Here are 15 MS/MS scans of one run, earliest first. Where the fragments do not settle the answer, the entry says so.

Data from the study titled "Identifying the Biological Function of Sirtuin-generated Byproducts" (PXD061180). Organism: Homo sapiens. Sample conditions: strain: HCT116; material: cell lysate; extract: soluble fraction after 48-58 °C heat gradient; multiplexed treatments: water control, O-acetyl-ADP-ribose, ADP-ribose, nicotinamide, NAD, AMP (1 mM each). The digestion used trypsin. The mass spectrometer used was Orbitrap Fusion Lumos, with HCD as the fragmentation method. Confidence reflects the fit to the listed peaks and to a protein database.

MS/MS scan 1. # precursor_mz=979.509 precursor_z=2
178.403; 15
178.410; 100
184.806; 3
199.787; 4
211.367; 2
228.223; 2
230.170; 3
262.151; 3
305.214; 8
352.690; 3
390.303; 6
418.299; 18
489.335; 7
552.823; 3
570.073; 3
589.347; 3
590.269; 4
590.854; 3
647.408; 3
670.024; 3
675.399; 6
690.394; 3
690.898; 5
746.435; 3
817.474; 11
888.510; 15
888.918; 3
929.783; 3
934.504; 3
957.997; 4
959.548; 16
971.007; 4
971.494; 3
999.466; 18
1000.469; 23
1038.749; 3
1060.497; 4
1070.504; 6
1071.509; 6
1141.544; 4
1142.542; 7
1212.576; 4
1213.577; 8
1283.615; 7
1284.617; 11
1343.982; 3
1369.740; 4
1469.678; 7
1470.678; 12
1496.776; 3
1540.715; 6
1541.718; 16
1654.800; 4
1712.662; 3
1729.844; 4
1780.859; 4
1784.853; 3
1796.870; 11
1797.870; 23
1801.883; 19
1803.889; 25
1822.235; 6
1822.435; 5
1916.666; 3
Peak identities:
262.151 → y2
590.269 → y5
999.466 → y10
1070.504 → y11
1141.544 → y12
1212.576 → y13
1283.615 → y14
1469.678 → y16
1540.715 → y17
418.299 → b1
489.335 → b2
675.399 → b4
746.435 → b5
817.474 → b6
888.510 → b7
959.548 → b8
390.303 → a1
647.408 → a4
305.214 → tag ion
1071.509 → y11 isotope
1284.617 → y14 isotope
Shortlist:
1. (+304.21)-LAGEAAAAPGPGTPC(+57.02)ASR, probability 99%
Share of listed intensity explained: 31%
Observed mass: 1957.003 Da

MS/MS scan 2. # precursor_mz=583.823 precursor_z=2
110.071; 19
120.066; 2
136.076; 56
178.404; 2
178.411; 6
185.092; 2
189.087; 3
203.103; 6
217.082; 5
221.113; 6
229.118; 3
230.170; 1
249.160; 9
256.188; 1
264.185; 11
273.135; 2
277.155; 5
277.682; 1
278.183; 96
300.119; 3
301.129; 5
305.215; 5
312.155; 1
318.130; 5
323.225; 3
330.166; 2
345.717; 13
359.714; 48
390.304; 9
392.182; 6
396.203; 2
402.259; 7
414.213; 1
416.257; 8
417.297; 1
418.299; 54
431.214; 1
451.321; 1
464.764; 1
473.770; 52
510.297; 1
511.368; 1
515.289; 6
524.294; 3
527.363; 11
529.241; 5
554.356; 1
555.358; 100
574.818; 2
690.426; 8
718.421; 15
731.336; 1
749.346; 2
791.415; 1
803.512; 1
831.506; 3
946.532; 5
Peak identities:
120.066 → y1
221.113 → y2
749.346 → y6
418.299 → b1
555.358 → b2
718.421 → b3
831.506 → b4
416.257 → b4++
946.532 → b5
473.770 → b5++
524.294 → b6++
203.103 → y2-H2O
318.130 → y3-H2O
431.214 → y4-H2O
731.336 → y6-H2O
464.764 → b5-H2O++
515.289 → b6-H2O++
390.304 → a1
527.363 → a2
690.426 → a3
803.512 → a4
574.818 → parent-H2O++
189.087 → int DT-CO
217.082 → int DT
229.118 → int LD
249.160 → int YL-CO
273.135 → int HY-CO
277.155 → int YL
301.129 → int HY
312.155 → int LDT-H2O
330.166 → int LDT
392.182 → int YLD
414.213 → int HYL
529.241 → int HYLD
110.071 → H immonium
136.076 → Y immonium
305.215 → tag ion
Shortlist:
1. (+304.21)-IHYLDTT, probability 98%
Share of listed intensity explained: 68%
Observed mass: 1165.631 Da

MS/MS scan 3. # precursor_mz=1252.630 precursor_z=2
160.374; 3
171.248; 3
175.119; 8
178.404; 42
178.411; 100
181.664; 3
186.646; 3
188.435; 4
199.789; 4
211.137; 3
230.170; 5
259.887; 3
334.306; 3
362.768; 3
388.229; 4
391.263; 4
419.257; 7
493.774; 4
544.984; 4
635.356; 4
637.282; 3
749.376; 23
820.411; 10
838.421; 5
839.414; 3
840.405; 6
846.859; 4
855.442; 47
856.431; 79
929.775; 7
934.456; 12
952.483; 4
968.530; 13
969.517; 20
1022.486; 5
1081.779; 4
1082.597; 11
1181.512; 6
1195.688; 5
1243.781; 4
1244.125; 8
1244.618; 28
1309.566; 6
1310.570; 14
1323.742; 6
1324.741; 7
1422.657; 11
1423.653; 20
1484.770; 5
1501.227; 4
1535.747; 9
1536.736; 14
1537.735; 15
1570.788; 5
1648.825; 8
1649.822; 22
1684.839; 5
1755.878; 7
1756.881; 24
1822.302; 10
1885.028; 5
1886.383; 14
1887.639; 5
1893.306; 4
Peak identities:
175.119 → y1
388.229 → y3
856.431 → y7
969.517 → y8
1082.597 → y9
1195.688 → y10
1323.742 → y11
1570.788 → y13
1684.839 → y14
1755.878 → y15
419.257 → b1
749.376 → b4
820.411 → b5
934.456 → b6
1181.512 → b8
1309.566 → b9
1422.657 → b10
1535.747 → b11
1648.825 → b12
952.483 → y8-NH3
391.263 → a1
1244.125 → parent-NH3++
1324.741 → y11 isotope
Shortlist:
1. (+304.21)-NTNDANSC(+57.02)QIIIPQNQ(+0.98)VNR, probability 35%
2. (+304.21)-NTNDANSC(+57.02)QIIIPQN(+0.98)QVNR, probability 30%
3. (+304.21)-NTNDANSC(+57.02)QIIIPQ(+0.98)NQVNR, probability 25%
The doubt is over which residue is modified.
Observed mass: 2503.245 Da

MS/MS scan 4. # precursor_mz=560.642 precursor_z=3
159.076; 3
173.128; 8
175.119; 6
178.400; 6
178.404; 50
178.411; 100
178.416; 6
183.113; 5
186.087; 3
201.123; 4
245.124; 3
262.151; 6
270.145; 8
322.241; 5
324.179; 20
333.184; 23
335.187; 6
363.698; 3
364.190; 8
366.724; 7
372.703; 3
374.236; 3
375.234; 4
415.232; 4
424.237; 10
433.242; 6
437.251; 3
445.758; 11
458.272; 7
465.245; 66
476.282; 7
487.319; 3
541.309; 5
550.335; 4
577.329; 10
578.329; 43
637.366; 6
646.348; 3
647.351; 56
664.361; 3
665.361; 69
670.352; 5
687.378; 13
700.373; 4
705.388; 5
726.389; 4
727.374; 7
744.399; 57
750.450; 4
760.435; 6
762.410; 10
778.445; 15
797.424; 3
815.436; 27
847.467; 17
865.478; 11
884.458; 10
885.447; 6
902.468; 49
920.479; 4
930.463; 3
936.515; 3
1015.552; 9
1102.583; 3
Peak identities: none
Shortlist: unassigned
Observed mass: 1678.904 Da

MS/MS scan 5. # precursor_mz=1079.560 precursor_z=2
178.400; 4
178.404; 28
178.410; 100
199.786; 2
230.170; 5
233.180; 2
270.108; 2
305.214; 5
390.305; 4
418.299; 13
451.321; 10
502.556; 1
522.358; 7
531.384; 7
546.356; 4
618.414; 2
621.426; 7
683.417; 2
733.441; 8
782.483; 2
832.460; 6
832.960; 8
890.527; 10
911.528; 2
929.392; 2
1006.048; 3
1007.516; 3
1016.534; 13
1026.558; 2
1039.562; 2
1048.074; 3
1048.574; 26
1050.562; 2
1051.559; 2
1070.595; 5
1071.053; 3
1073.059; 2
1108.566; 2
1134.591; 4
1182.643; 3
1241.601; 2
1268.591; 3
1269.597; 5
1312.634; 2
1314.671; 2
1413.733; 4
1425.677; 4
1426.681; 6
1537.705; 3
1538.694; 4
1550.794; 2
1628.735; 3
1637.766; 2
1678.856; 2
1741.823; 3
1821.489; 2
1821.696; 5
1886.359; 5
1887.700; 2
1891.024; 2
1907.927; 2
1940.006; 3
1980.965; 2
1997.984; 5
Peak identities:
451.321 → y1
522.358 → y2
621.426 → y3
890.527 → y6
1050.562 → y7
1425.677 → y11
418.299 → b1
531.384 → b2
618.414 → b3
733.441 → b4
1007.516 → b7
1108.566 → b8
1268.591 → b9
1537.705 → b12
390.305 → a1
1071.053 → parent-NH3++
270.108 → int PGD
305.214 → tag ion
1051.559 → y7 isotope
1269.597 → b9 isotope
1426.681 → y11 isotope
Shortlist:
1. (+304.21)-IISDGGC(+57.02)TC(+57.02)PGDVAK(+304.21), probability 99%
Share of listed intensity explained: 28%
Observed mass: 2157.105 Da

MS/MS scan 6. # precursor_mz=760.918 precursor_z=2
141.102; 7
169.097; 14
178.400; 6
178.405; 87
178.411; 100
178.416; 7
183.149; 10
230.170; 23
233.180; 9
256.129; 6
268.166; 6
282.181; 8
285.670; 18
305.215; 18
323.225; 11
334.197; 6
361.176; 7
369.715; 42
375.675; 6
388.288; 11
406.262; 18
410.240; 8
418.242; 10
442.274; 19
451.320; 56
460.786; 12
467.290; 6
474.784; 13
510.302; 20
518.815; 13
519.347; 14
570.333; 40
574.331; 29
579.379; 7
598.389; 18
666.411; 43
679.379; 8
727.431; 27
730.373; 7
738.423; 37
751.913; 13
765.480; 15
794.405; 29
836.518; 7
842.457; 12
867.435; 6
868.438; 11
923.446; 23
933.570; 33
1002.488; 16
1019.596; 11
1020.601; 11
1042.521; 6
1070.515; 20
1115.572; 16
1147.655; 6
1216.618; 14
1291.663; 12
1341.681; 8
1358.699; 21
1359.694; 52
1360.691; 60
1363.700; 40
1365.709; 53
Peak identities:
451.320 → y1
598.389 → y2
727.431 → y3
842.457 → y4
1002.488 → y5
1115.572 → y6
406.262 → b1
519.347 → b2
679.379 → b3
794.405 → b4
923.446 → b5
1070.515 → b6
1042.521 → a6
751.913 → parent-H2O++
305.215 → tag ion
Shortlist:
1. (+304.21)-TLC(+57.02)DEFK(+304.21), probability 99%
Share of listed intensity explained: 23%
Observed mass: 1519.821 Da

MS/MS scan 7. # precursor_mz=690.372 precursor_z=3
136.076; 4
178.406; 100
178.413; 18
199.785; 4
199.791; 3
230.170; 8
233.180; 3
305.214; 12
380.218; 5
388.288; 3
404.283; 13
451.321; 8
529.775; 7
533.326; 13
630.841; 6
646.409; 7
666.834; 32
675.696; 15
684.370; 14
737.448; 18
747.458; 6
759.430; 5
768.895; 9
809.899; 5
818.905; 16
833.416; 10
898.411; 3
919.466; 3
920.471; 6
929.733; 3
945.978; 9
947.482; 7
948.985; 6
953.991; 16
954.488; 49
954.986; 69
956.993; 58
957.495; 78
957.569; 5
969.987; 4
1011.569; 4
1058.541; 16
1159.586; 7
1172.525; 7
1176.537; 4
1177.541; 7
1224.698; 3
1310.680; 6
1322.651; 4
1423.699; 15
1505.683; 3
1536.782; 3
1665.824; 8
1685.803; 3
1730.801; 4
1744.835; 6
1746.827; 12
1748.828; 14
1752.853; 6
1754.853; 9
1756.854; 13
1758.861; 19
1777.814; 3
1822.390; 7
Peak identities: none
Shortlist: unknown
Observed mass: 2068.094 Da

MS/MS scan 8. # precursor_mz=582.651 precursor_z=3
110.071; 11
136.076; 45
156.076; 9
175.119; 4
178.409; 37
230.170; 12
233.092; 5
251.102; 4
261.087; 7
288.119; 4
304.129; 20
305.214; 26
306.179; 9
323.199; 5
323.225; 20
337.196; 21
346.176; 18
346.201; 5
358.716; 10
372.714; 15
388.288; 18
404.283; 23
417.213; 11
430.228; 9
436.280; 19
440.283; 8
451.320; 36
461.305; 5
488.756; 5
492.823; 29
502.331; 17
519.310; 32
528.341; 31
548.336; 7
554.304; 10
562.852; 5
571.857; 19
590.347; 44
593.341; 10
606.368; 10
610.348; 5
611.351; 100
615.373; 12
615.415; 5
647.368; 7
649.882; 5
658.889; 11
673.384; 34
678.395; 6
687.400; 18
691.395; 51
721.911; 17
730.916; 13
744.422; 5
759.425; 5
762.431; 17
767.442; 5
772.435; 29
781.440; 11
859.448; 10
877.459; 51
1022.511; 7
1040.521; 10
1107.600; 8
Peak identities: none
Shortlist: unknown
Observed mass: 1744.931 Da

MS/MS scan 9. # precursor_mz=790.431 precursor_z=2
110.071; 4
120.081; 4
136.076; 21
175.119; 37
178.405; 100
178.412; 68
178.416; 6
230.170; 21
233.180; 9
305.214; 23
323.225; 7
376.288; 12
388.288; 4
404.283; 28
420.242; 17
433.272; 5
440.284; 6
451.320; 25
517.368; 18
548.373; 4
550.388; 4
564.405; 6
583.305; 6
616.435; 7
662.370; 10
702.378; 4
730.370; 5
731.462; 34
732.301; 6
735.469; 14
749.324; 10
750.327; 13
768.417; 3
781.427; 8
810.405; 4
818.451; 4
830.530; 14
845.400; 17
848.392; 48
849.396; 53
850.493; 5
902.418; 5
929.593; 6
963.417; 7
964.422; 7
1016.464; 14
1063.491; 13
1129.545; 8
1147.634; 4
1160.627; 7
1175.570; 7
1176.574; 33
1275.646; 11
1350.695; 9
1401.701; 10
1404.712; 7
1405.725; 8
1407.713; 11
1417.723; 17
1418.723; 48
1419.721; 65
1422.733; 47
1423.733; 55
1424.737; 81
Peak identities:
451.320 → y1
564.405 → y2
735.469 → y4
850.493 → y5
1160.627 → y7
420.242 → b1
583.305 → b2
730.370 → b3
845.400 → b4
902.418 → b5
1016.464 → b6
1129.545 → b7
702.378 → a3
781.427 → parent-H2O++
120.081 → F immonium
136.076 → Y immonium
305.214 → tag ion
Shortlist:
1. (+304.21)-DYFDGNLK(+304.21), probability 90%
Share of listed intensity explained: 16%
Observed mass: 1578.847 Da

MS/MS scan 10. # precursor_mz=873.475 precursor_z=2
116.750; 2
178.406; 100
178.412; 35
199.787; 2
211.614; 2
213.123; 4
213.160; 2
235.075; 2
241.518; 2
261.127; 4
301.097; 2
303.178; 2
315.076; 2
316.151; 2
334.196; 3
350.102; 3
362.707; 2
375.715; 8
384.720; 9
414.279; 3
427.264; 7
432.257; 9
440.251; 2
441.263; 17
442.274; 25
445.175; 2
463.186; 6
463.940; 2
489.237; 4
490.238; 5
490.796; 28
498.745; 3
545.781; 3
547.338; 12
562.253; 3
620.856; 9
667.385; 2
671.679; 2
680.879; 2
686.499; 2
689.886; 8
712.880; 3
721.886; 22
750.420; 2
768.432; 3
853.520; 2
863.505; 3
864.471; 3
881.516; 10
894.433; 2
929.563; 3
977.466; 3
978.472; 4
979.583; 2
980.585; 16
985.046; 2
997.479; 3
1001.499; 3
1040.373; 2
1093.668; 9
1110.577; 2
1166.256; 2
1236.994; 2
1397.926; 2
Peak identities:
442.274 → b1
667.385 → b3
768.432 → b4
881.516 → b5
980.585 → b6
490.796 → b6++
1093.668 → b7
547.338 → b7++
620.856 → b8++
721.886 → b10++
750.420 → b4-H2O
863.505 → b5-H2O
712.880 → b10-H2O++
414.279 → a1
853.520 → a5
864.471 → parent-H2O++
316.151 → int SDL
350.102 → int M(+15.99)SD
440.251 → int PQTI
463.186 → int LM(+15.99)SD
Shortlist:
1. (+304.21)-HPQTIVLM(+15.99)SDLAT, probability 99%
Share of listed intensity explained: 37%
Observed mass: 1744.935 Da

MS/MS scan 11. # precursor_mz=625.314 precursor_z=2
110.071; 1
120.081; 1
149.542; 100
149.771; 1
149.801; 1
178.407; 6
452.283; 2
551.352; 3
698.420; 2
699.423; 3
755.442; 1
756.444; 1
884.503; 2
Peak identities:
452.283 → b1
551.352 → b2
698.420 → b3
755.442 → b4
120.081 → F immonium
Shortlist:
1. (+304.21)-FVFGQNM(+15.99)S, probability 85%
2. another sequence or form, probability 15%
Share of listed intensity explained: 8%
Observed mass: 1248.613 Da

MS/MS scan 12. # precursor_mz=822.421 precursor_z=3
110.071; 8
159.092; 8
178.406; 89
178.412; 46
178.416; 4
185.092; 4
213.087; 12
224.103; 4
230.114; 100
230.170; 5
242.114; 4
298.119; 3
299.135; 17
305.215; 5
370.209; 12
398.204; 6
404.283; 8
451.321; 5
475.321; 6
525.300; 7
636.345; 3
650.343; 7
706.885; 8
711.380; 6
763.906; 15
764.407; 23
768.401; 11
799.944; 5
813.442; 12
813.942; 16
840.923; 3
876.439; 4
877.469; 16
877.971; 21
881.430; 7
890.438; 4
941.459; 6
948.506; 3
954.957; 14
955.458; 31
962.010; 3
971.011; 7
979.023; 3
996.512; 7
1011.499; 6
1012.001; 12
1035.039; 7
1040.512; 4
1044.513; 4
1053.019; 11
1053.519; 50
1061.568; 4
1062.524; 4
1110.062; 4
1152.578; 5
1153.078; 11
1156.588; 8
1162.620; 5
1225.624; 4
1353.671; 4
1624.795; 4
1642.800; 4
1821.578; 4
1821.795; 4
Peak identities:
230.114 → y2
525.300 → b2
711.380 → b3
768.401 → b4
996.512 → b6
1225.624 → b9
1353.671 → b10
1642.800 → b13
890.438 → b14++
954.957 → b15++
213.087 → y2-NH3
1624.795 → b13-H2O
881.430 → b14-H2O++
1053.019 → b17-H2O++
1053.519 → b17-NH3++
1110.062 → b18-NH3++
110.071 → H immonium
159.092 → W immonium
305.215 → tag ion
Shortlist:
1. (+304.21)-GYWGLDASAQTTSHELTIPN, probability 90%
Share of listed intensity explained: 36%
Observed mass: 2464.241 Da

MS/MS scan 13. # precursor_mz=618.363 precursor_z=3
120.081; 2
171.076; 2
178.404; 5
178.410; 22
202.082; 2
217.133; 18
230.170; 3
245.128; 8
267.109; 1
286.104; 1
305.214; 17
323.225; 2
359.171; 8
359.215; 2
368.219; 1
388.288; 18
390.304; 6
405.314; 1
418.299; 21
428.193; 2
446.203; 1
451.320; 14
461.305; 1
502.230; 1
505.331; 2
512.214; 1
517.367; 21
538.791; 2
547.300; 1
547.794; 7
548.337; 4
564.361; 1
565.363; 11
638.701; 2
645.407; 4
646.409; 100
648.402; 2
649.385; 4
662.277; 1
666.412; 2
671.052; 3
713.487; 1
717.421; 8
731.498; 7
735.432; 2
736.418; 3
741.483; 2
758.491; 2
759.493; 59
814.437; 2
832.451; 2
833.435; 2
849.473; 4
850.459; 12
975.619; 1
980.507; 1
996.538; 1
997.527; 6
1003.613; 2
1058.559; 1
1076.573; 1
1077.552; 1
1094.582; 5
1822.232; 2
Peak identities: none
Shortlist: unknown
Observed mass: 1852.067 Da

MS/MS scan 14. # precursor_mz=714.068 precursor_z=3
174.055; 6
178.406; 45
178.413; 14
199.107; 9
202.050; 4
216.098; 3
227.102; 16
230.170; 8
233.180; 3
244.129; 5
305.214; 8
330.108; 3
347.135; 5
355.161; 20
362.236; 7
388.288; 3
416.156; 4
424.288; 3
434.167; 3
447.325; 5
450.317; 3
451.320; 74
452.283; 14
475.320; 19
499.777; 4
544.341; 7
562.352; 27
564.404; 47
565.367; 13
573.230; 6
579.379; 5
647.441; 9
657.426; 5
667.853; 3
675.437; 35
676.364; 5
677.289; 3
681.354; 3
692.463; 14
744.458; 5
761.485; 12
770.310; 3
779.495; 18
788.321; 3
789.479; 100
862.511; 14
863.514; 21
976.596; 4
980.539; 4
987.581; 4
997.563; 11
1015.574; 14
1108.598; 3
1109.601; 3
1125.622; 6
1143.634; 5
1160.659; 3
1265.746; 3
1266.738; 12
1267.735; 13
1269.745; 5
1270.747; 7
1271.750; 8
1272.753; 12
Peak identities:
451.320 → y1
564.404 → y2
692.463 → y3
779.495 → y4
997.563 → y5
1125.622 → y6
676.364 → y8++
362.236 → b1
475.320 → b2
562.352 → b3
675.437 → b4
789.479 → b5
1015.574 → b7
1143.634 → b8
761.485 → y4-H2O
980.539 → y5-NH3
1108.598 → y6-NH3
667.853 → y8-NH3++
544.341 → b3-H2O
657.426 → b4-H2O
447.325 → a2
647.441 → a4
987.581 → a7
199.107 → int PE-CO
216.098 → int SQ
227.102 → int PE
347.135 → int QW(+31.99)
355.161 → int PEQ
416.156 → int QW(+31.99)S-H2O
434.167 → int QW(+31.99)S
573.230 → int PEQW(+31.99)
788.321 → int PEQW(+31.99)SQ
305.214 → tag ion
1109.601 → y6-NH3 isotope
Shortlist:
1. (+304.21)-GISLNPEQW(+31.99)SQLK(+304.21), probability 90%
Share of listed intensity explained: 67%
Observed mass: 2139.182 Da

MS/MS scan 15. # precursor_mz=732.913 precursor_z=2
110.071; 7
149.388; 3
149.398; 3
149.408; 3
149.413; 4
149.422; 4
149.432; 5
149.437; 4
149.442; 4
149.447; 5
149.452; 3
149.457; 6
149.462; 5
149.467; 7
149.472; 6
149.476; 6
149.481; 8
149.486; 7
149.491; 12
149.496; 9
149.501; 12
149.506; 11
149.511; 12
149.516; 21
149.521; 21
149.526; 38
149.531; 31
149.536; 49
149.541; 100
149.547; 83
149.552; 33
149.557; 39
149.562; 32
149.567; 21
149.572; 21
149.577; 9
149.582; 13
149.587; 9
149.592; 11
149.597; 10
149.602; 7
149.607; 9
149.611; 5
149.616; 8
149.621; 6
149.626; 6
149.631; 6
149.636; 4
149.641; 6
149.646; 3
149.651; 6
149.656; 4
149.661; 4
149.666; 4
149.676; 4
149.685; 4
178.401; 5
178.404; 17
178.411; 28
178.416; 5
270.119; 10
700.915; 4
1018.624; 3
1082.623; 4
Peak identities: none
Shortlist: unidentified
Observed mass: 1463.811 Da